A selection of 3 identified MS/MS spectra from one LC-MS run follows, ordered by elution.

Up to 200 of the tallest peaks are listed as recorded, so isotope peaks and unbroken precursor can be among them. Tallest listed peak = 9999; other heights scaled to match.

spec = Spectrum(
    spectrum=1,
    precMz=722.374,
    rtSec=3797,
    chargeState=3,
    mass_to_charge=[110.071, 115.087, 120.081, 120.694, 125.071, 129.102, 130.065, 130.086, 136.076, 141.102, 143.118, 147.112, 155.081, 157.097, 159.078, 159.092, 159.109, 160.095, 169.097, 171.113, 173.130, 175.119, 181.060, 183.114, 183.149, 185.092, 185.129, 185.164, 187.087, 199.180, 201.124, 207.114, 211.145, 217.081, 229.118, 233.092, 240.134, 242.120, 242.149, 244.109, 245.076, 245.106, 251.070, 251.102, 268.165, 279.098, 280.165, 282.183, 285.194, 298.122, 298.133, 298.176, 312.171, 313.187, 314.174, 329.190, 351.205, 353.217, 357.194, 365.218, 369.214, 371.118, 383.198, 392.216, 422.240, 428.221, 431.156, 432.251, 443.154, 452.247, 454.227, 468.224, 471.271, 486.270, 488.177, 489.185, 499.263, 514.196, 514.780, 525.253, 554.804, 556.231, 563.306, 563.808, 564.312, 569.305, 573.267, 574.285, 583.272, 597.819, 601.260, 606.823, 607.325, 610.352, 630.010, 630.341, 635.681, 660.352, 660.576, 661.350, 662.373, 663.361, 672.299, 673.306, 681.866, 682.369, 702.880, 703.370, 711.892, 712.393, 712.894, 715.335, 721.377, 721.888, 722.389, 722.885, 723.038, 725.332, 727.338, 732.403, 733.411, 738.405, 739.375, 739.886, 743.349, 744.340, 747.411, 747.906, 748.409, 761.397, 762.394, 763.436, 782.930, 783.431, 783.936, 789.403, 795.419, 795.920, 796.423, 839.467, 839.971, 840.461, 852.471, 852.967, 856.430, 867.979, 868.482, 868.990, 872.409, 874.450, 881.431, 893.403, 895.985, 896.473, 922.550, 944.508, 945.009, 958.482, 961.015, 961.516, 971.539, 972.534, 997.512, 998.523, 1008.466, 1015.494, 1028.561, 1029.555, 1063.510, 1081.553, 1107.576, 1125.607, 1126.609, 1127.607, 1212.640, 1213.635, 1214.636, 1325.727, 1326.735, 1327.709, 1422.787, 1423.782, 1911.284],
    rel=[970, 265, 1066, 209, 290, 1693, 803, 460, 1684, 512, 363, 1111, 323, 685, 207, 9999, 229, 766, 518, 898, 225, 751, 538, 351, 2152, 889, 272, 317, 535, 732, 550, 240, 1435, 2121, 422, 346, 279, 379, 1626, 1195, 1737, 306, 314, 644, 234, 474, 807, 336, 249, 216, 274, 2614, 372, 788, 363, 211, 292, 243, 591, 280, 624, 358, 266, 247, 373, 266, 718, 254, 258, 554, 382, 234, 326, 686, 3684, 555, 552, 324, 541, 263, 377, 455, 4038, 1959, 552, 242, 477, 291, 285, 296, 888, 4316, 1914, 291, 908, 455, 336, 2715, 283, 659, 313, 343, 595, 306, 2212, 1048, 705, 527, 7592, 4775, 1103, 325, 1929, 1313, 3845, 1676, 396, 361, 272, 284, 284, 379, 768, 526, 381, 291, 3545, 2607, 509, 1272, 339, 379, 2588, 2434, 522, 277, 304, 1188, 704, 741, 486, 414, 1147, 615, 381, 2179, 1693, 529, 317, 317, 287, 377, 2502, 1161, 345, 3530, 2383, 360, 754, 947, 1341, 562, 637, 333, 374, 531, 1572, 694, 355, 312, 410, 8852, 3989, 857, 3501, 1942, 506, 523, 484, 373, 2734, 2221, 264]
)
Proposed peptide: DEWGLAAPISPGPLTPMREK [0.99]
Assigned peaks: 129.102 = y1-H2O; 130.065 = y2-NH3^2; 130.086 = y1-NH3; 141.102 = internal-AP-CO; 143.118 = internal-GL-CO; 147.112 = y1; 155.081 = internal-PG; 157.097 = internal-SP-CO; 159.092 = imm. W; 160.095 = imm. W 13C; 169.097 = internal-AP; 171.113 = internal-GL; 173.130 = internal-IS-CO; 183.114 = internal-IS-H2O; 183.149 = internal-PI-CO; 185.092 = internal-SP; 185.129 = internal-LA; 201.124 = internal-IS; 211.145 = internal-PI; 217.081 = a2; 240.134 = internal-AAP; 242.149 = internal-GLA; 244.109 = internal-WG; 245.076 = b2; 268.165 = internal-GPL; 280.165 = internal-PIS-H2O; 282.183 = internal-API; 298.176 = internal-PIS; 313.187 = internal-GLAA; 353.217 = internal-LAAP; 357.194 = internal-WGL; 365.218 = internal-PGPL; 369.214 = internal-APIS; 431.156 = b3; 432.251 = y3; 452.247 = internal-PISPG; 486.270 = y8^2; 488.177 = b4; 489.185 = b4 13C; 514.780 = y9^2; 554.804 = y10-NH3^2; 563.306 = y4; 564.312 = y4 13C; 573.267 = a5; 597.819 = y11-H2O^2; 601.260 = b5; 606.823 = y11^2; 607.325 = y11^2 13C; 660.352 = y5; 661.350 = y5 13C; 663.361 = y12^2; 672.299 = b6; 673.306 = b6 13C; 702.880 = y13-H2O^2; 703.370 = y13-NH3^2; 711.892 = y13^2; 712.393 = y13^2 13C; 712.894 = y13^2 13C2; 725.332 = b7-H2O; 738.405 = y14-H2O^2; 747.411 = y14^2; 747.906 = y14^2 13C; 748.409 = y14^2 13C2; 761.397 = y6; 762.394 = y6 13C; 782.930 = y15^2; 783.431 = y15^2 13C; 783.936 = y15^2 13C2; 839.467 = y16^2; 839.971 = y16^2 13C; 867.979 = y17^2; 868.482 = y17^2 13C; 868.990 = y17^2 13C2; 961.015 = y18^2; 961.516 = y18^2 13C; 971.539 = y8; 972.534 = y8 13C; 1028.561 = y9; 1029.555 = y9 13C; 1125.607 = y10; 1126.609 = y10 13C; 1127.607 = y10 13C2; 1212.640 = y11; 1213.635 = y11 13C; 1214.636 = y11 13C2; 1325.727 = y12; 1326.735 = y12 13C; 1422.787 = y13; 1423.782 = y13 13C

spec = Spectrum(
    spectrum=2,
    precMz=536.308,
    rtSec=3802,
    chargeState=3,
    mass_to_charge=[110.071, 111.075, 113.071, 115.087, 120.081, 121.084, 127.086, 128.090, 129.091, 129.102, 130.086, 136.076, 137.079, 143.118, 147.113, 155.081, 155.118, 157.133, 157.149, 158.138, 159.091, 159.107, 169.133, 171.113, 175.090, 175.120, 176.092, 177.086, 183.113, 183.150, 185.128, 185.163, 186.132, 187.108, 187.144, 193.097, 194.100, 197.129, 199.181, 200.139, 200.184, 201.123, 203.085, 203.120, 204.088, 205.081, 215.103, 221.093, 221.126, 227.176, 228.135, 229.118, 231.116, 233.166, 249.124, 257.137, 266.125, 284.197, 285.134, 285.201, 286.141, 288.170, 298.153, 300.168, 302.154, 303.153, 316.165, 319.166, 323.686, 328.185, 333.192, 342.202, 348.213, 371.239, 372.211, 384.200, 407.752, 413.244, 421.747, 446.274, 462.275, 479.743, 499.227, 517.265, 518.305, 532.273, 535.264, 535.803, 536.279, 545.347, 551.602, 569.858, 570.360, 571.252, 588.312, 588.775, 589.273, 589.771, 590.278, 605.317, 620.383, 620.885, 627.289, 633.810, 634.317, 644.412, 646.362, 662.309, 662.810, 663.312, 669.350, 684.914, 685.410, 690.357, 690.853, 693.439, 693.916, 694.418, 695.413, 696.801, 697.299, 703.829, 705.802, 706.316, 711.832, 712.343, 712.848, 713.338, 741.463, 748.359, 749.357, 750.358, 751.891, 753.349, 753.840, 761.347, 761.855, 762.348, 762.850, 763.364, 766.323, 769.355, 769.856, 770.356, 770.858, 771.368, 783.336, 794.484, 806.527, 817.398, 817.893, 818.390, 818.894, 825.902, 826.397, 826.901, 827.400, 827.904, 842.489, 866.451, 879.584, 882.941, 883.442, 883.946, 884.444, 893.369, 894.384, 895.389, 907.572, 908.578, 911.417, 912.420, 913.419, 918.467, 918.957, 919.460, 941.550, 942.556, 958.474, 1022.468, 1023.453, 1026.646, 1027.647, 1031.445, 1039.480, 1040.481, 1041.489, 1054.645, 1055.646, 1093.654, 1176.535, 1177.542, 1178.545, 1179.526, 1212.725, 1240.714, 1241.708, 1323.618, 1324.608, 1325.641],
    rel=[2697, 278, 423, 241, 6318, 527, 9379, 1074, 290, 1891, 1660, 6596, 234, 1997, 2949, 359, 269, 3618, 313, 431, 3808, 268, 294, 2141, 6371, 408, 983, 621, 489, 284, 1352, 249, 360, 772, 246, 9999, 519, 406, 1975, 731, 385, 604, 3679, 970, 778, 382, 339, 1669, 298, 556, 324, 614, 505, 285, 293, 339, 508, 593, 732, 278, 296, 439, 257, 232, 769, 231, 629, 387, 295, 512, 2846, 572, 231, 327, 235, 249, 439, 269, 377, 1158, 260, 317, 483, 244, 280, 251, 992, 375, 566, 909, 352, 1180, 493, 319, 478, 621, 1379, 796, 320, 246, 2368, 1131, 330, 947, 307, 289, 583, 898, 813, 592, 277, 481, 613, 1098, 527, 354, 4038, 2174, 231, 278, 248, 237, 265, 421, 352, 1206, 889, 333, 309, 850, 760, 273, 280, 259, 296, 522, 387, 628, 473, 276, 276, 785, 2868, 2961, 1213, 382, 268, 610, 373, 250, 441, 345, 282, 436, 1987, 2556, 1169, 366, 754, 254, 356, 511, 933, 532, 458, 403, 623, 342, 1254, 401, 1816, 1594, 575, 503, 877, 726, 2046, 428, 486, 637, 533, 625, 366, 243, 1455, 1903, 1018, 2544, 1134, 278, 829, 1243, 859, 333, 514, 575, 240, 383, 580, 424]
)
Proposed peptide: GYFTLRQPVVLWK [0.99]
Assigned peaks: 120.081 = imm. F; 121.084 = imm. F 13C; 129.102 = y1-H2O; 130.086 = y1-NH3; 136.076 = imm. Y; 137.079 = imm. Y 13C; 147.113 = y1; 159.091 = imm. W; 193.097 = a2; 194.100 = a2 13C; 221.093 = b2; 316.165 = y2-NH3; 333.192 = y2; 371.239 = y6^2; 446.274 = y3; 518.305 = internal-FTLR; 545.347 = y4; 569.858 = y9^2; 570.360 = y9^2 13C; 620.383 = y10^2; 620.885 = y10^2 13C; 644.412 = y5; 684.914 = y11-H2O^2; 685.410 = y11-NH3^2; 693.916 = y11^2; 694.418 = y11^2 13C; 741.463 = y6; 866.451 = b7
Likely interfering peptide: AMVALIDVFHQYSGREGDK/4 at m/z 534.77, with 203.085 = b2; 302.154 = b3; 748.359 = y7; 911.417 = y8; 1039.480 = y9; 1176.535 = y10

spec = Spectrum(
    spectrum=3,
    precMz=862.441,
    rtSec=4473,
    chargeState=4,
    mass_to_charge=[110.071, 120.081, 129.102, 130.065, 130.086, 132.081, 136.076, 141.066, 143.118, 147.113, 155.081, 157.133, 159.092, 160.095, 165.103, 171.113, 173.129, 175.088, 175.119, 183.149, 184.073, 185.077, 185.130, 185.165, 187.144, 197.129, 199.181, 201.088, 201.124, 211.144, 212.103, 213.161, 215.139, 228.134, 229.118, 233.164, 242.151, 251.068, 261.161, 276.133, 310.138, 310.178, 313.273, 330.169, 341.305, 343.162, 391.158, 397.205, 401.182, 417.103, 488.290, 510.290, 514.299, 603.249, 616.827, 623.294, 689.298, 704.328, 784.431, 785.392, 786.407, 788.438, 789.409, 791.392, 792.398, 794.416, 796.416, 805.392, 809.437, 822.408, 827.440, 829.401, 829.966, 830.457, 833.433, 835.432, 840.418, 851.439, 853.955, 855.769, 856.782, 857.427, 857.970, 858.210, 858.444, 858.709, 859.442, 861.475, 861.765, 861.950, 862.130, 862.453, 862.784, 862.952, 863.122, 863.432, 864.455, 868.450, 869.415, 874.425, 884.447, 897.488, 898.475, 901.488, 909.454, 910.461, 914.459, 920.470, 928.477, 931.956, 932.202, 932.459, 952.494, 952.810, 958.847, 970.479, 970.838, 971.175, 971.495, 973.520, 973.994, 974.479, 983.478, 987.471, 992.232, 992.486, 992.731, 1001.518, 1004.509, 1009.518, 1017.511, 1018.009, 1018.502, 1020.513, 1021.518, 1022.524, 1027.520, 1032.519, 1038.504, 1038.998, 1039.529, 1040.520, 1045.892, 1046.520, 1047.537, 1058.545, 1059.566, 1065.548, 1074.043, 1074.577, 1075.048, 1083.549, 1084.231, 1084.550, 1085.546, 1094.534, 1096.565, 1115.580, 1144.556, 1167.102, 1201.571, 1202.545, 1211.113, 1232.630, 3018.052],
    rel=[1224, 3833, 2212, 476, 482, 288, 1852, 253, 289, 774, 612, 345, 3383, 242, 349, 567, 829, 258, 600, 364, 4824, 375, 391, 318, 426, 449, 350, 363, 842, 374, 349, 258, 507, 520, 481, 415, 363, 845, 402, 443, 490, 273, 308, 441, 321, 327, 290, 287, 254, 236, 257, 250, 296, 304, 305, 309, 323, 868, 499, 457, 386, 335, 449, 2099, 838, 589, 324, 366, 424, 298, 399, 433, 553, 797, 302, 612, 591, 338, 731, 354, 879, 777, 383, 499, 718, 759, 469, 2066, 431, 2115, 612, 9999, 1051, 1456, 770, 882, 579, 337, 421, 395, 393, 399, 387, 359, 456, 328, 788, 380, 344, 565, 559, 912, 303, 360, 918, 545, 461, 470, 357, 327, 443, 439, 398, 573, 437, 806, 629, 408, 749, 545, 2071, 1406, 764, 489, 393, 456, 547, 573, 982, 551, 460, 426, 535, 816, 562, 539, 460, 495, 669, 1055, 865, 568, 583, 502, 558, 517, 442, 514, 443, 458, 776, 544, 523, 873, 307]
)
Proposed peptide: FQDALEPLLSWLTDTEELIANQKPPSAEYK [0.90]
Assigned peaks: 120.081 = imm. F; 129.102 = y1-H2O; 130.086 = y1-NH3; 136.076 = imm. Y; 147.113 = y1; 159.092 = imm. W; 160.095 = imm. W 13C; 276.133 = b2; 310.178 = y2; 391.158 = b3; 616.827 = y11^2; 704.328 = b6; 791.392 = y7; 792.398 = y7 13C; 794.416 = y14^2; 901.488 = y8-H2O; 909.454 = y16^2; 914.459 = b8; 1009.518 = b9-H2O; 1017.511 = y18^2; 1018.009 = y18^2 13C; 1018.502 = y18^2 13C2; 1047.537 = y9; 1065.548 = y19-NH3^2; 1074.043 = y19^2; 1096.565 = b10-H2O; 1144.556 = y10-NH3; 1167.102 = y20^2; 1201.571 = y21-H2O^2; 1232.630 = y11

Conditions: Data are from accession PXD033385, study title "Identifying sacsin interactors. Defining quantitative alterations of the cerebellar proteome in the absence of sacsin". Organisms in this study: Homo sapiens and Mus musculus. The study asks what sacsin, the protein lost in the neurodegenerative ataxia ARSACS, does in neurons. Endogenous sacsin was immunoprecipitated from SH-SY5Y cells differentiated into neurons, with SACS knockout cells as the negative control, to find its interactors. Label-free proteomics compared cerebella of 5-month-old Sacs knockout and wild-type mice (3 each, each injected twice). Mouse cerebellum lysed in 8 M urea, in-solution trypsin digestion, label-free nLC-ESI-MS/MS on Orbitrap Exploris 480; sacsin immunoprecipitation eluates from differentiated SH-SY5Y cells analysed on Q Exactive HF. Experimental condition: strain: C57BL/6; material: cerebellum; genotype: Sacs knockout; extract: whole tissue lysate (8 M urea); method: Orbitrap Exploris 480. Digestion: trypsin. MS2 fragmentation method: HCD.